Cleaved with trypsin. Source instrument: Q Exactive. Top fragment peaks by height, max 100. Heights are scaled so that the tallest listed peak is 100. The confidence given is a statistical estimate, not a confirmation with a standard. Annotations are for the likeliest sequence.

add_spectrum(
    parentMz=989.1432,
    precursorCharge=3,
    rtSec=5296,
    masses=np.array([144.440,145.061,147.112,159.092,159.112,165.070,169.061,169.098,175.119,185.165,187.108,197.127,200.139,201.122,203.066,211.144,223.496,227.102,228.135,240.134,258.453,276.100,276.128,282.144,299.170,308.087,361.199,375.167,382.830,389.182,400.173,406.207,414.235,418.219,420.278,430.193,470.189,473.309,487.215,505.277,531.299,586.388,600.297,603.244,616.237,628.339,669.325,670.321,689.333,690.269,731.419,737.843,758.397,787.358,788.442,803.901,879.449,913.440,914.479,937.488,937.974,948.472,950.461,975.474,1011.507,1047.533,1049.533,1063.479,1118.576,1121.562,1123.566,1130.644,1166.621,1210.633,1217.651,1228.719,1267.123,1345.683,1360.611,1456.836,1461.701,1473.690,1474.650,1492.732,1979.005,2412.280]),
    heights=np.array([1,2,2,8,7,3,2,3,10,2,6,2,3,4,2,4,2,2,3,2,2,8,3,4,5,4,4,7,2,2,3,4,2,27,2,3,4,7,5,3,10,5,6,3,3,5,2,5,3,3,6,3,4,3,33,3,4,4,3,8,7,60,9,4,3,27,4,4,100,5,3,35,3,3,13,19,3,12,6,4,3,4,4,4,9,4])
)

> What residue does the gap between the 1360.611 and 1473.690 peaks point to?
For a gap of 113.079, the match is leucine or isoleucine (L/I), with residue mass 113.084.

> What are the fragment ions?
175.119 (y1+), 361.199 (y2+), 418.219 (y3+), 531.299 (y4+), 731.419 (y6+), 788.442 (y7+), 948.472 (y8+), 1047.533 (y9+), 1118.576 (y10+), 1217.651 (y11+), 1345.683 (y12+), 1492.732 (y13+), 201.122 (b2+), 600.297 (b6+), 913.440 (b9+), 1360.611 (b14+), 1473.690 (b15+), 240.134 (b3-H2O+), 669.325 (b7-H2O+), 145.061 (int(SG)), 200.139 (int(NL-CO)), 203.066 (int(DS)), 227.102 (int(PE)), 228.135 (int(NL)), 276.100 (int(M(ox)Q)), 299.170 (int(QVA)), 375.167 (int(M(ox)QV)), 389.182 (int(IM(ox)Q)), 430.193 (int(NLDS)), 603.244 (int(PEGGFD)), 159.092 (imm W)

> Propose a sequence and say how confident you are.
ISGNLDSPEGGFDAIM(ox)QVAVC(cam)GSLIGWR
Reliability: 95%
Close rivals: ISGNDLSPEGGFDAIM(ox)QVAVC(cam)GSLIGWR (prob. 5%)
The order of two neighbouring residues is in doubt.

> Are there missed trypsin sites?
No missed cleavages.

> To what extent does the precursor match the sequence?
Calculation gives m/z 989.1443, hence an error of -1.1 ppm.

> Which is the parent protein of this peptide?
Integrin beta-1 (ITGB1, P05556), residues 241 to 268.